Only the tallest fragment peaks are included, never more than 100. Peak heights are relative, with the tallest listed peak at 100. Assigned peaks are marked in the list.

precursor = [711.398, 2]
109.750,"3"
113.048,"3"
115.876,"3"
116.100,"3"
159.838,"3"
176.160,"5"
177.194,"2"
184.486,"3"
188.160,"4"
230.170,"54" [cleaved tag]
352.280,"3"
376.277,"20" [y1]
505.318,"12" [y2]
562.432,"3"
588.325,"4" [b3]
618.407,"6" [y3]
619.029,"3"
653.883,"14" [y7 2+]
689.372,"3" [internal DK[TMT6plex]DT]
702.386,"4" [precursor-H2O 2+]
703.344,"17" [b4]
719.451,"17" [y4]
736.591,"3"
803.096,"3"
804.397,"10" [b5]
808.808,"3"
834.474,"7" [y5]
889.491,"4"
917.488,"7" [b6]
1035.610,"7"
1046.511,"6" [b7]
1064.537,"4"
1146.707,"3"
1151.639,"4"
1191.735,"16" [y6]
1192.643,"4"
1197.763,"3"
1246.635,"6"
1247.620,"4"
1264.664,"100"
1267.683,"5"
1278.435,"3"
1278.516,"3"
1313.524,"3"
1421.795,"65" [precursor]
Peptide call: DDK[TMT6plex]DTIEK[TMT6plex]
Posterior probability: 99%
Not ruled out: none found
PTMs: a TMT 6/10/11-plex tag on K3 and a TMT 6/10/11-plex tag on K8
Elemental formula: C55[13C]8H106N12[15N]2O22
Theoretical neutral mass: 1420.7815 Da
Bond coverage: 7 of 7

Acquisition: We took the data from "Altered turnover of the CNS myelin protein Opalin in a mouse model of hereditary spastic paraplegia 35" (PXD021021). The sample material stems from Mus musculus. Conditions of this sample: material: brain myelin; mixed conditions: wild type and FA2H knockout at 6, 13 and 17 months. Digestion protease: trypsin. Instrument for these spectra: LTQ Orbitrap Velos. Peaks come from MaxQuant's processed lists, in which most multiply charged fragments are given as 1+.